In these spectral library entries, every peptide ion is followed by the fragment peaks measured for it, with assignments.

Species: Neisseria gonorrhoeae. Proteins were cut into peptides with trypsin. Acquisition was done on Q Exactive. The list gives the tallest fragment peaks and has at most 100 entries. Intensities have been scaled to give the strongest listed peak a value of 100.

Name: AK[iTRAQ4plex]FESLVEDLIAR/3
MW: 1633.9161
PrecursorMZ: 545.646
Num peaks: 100
110.072 22
120.081 68 imm(F)
120.090 3
136.076 19
145.109 29 cleaved tag
158.092 5 y1-NH3
163.120 5
169.097 3
173.096 4
173.129 14
175.119 31 y1
180.103 3
185.165 4
188.151 5
199.181 3
201.123 23
215.139 5
227.214 41
228.183 13
229.118 10
231.215 53
245.076 11
246.156 16 y2
246.194 3
249.123 5
267.156 9
277.118 5
291.214 66
300.886 18
301.144 16
301.199 60
312.155 3
327.216 10 b2-NH3
342.208 4
344.145 12 internal-VED
344.241 21 b2
348.237 16
358.161 15 internal-EDL
359.241 20 y3
362.254 10
379.213 5
387.734 3
420.274 4
421.233 4
430.242 4
431.287 9
438.285 40
448.270 23
450.244 34
458.806 3
460.809 5
462.823 3
463.311 11 a3
472.324 59 y4
478.283 5
484.229 5
485.299 11
491.313 12 b3
498.797 11
509.752 10
526.247 6
527.762 48
537.279 4
551.365 11
555.262 5
563.328 15
577.311 15
578.327 3
587.351 55 y5
602.321 3
606.339 5
620.348 20 b4
644.373 6
662.396 6
664.342 5
678.358 95
680.396 16
689.373 38 b5-H2O
689.683 4
698.378 19 y6-H2O
707.383 25 b5
716.392 100 y6
720.376 16
741.868 5
743.117 36
743.242 10
744.024 4
744.437 4
751.381 20
774.457 5
791.446 6
792.483 12
802.457 16 b6-H2O
815.457 50 y7
820.470 6 b6
841.465 5
928.553 5 y8
1015.584 15 y9
1016.575 6
1205.827 5
Confidence in the match: 99%

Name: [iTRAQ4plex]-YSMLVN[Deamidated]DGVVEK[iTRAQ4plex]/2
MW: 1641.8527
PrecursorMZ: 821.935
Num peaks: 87
118.118 1
145.109 30 cleaved tag
219.080 3 internal-SM
227.215 39
228.183 5
231.061 2 internal-N[Deamidated]D
231.215 44
233.222 54
246.195 3
256.165 1 internal-GVV
272.125 2 internal-DGV
280.178 9 a1
288.083 8 internal-N[Deamidated]DG
289.212 2
291.215 61 y1
308.173 23 b1
323.134 1
332.165 4 internal-SML
341.146 3
359.157 8
364.133 3
367.211 3 a2
369.142 1
377.194 7 b2-H2O
382.143 2
387.150 9 internal-VN[Deamidated]DG
395.205 34 b2
402.248 19 y2-H2O
418.254 2
420.258 51 y2
440.215 2
450.249 6
458.227 5
480.242 5
486.219 3
489.254 2
496.239 5
498.251 36 a3
500.243 2
508.236 19 b3-H2O
519.327 53 y3
524.242 2
525.252 4
526.246 90 b3
528.242 3
609.326 1
611.334 22 a4
615.260 2
618.398 4 y4
621.321 2 b4-H2O
637.323 2
638.335 4
639.330 78 b4
657.406 2 y5-H2O
675.416 69 y5
710.406 3 a5
738.398 29 b5
742.806 2
742.961 4
761.369 2
772.434 3 y6-H2O
773.417 2 y6-NH3
788.441 1
790.444 57 y6
853.425 11 b6
859.462 2
860.451 2
887.461 5 y7-H2O
888.448 8 y7-NH3
903.465 4
905.471 100 y7
968.461 9 b7
986.531 5 y8-H2O
1002.527 3
1004.540 45 y8
1025.472 7 b8
1117.625 13 y9
1124.551 5 b9
1223.604 1 b10
1248.674 10 y10
1335.698 25 y11
1352.671 1
1480.744 4
1498.757 25
1500.774 3
1624.836 6
1642.859 76 precursor
Confidence in the match: 99%

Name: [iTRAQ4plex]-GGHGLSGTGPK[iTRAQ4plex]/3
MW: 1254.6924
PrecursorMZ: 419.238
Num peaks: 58
110.072 12 imm(H)
117.393 2
131.081 2
140.445 2
143.118 2
145.109 7 cleaved tag
149.024 30
159.078 2
161.019 2
163.121 16
175.119 4
194.638 7 y2++
202.130 3 b1
203.053 26
213.124 7
218.162 6
220.967 7
227.120 23 b4++
227.214 36
229.195 3
231.188 2
233.033 3
233.222 61
239.161 15
240.919 4
259.151 5 b2
269.665 16
283.028 6
283.664 3 b5++
291.215 39 y1
301.140 23
301.198 3
304.989 4
306.986 30
318.173 7 b6-H2O++
331.207 4
368.217 96 a3
372.846 16
388.267 32 y2
390.855 42
396.213 79 b3
400.834 100
405.260 8
445.288 34 y3
453.232 52 b4
499.617 5
519.340 4
546.340 5 y4
590.384 7
690.396 7 y6
691.430 17
692.415 5
741.237 8
742.404 52
743.326 7
743.630 5
771.422 8
951.493 7
Confidence in the match: 99%